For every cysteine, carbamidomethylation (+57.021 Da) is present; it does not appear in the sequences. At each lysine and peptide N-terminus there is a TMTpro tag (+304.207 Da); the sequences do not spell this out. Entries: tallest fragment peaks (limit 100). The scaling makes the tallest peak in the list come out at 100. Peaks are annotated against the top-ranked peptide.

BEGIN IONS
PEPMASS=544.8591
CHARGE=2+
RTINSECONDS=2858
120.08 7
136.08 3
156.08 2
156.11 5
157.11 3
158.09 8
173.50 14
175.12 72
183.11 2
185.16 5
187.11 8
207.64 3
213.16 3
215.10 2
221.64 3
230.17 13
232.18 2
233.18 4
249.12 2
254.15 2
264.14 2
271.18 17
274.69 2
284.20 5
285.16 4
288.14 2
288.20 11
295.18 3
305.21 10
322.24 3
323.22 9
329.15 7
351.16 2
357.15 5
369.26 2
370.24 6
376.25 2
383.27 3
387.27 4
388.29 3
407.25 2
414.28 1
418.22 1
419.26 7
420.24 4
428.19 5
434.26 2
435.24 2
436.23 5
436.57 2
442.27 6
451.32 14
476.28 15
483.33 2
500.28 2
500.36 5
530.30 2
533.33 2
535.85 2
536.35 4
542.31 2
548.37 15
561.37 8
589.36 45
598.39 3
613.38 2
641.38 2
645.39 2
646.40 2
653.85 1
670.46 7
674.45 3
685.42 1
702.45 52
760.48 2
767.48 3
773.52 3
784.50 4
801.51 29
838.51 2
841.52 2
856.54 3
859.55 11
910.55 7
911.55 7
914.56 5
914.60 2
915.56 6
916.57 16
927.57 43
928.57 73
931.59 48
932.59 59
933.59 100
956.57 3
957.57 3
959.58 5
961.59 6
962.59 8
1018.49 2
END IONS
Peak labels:
157.11 → y1-18
158.09 → y1-17
175.12 → y1
271.18 → y2-17
284.20 → int GLL
288.20 → y2
305.21 → intact tag
369.26 → y3-18
370.24 → y3-17
383.27 → int GLLV
387.27 → y3
419.26 → b1
476.28 → b2
483.33 → y4-17
500.36 → y4
535.85 → precursor-18^2+
536.35 → precursor-17^2+
561.37 → a3
589.36 → b3
670.46 → y6
674.45 → a4
685.42 → b4-17
702.45 → b4
773.52 → a5
801.51 → b5
914.60 → b6
Proposed peptides:
1) NGLLVIR	99%
Modifications: only the fixed ones
Theoretical neutral mass: 1087.7038 Da
Mass error: -0.2 ppm
Matched intensity: 34%
Backbone bonds with an ion: 6 of 6
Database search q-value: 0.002
Protein match: Nucleoredoxin (Nxn, A0A8I6A4C2)
Observed mass: 1087.704 Da
Residues whose order the peaks leave open: none

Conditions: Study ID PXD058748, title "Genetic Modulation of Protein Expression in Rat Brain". The material is from Rattus norvegicus. Sample details: material: whole brain. Digestion enzyme: trypsin. Fragmentation by HCD; spectra measured on Orbitrap Fusion.